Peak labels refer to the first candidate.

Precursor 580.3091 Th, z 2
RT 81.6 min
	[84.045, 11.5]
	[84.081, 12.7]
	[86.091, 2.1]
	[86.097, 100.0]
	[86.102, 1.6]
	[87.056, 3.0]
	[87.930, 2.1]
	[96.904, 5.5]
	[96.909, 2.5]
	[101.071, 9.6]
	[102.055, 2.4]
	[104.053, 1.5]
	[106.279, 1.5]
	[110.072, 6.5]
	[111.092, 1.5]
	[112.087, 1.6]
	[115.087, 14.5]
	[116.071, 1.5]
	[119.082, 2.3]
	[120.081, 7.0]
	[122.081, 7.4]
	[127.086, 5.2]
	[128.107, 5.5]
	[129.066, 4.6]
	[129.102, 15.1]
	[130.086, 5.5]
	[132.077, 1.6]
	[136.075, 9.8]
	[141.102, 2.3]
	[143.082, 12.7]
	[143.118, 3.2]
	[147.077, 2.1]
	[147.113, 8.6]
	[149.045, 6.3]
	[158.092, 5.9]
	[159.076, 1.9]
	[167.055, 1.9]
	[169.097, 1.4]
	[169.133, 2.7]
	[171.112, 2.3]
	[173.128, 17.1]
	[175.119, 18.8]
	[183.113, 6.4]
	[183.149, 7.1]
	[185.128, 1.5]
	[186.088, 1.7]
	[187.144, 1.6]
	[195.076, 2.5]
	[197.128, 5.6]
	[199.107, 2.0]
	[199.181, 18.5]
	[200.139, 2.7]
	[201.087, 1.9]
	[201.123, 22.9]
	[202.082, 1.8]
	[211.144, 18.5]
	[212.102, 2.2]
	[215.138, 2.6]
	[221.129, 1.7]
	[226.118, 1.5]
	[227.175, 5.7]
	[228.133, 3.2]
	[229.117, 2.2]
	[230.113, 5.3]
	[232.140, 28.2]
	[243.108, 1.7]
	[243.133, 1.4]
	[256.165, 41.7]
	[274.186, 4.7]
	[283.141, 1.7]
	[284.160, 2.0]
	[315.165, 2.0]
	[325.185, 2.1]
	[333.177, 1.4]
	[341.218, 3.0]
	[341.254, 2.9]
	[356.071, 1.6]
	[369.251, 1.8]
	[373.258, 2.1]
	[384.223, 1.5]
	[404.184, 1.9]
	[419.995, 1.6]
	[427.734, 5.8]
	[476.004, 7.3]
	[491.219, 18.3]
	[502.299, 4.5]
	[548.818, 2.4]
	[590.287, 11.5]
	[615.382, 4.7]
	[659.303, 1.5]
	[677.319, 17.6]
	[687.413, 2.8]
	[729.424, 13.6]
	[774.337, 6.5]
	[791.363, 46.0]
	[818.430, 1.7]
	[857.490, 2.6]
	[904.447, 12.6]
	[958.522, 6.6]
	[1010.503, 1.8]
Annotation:
mz,ion
86.097,imm. L/I
87.056,imm. N
112.087,imm. R-17
115.087,a2
143.082,b2
158.092,y1-17
175.119,y1
185.128,int(AL)
199.181,int(LI-28)
200.139,int(IN-28)
202.082,int(NS)
227.175,int(LI)
228.133,int(IN)
232.140,y2
256.165,b3
315.165,int(INS)
341.218,int(LIN)
341.254,a4
369.251,b4
404.184,y4
491.219,y5
590.287,y6
659.303,y7-18
677.319,y7
774.337,y8-17
791.363,y8
904.447,y9
Candidate: AALINSVSGDGR - 0.99
Bond coverage: 9 of 11 | Order not fixed by the main ion series: G9-D10

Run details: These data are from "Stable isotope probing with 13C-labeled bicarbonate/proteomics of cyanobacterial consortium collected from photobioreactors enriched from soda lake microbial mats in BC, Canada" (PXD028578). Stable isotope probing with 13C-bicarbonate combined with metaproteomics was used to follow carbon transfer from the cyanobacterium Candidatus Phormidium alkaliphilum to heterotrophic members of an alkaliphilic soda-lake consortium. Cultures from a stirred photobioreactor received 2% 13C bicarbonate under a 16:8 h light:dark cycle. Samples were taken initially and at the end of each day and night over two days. Recorded for this sample: organism: cyanobacterial consortium (Candidatus Phormidium alkaliphilum with heterotrophic bacteria); material: cell pellet; treatment: 13C-bicarbonate (2% 13C); setting: stirred photobioreactor, 16:8 h light:dark. The peptides result from digestion with trypsin. The fragmentation method was HCD, and the measurements were made on Q Exactive.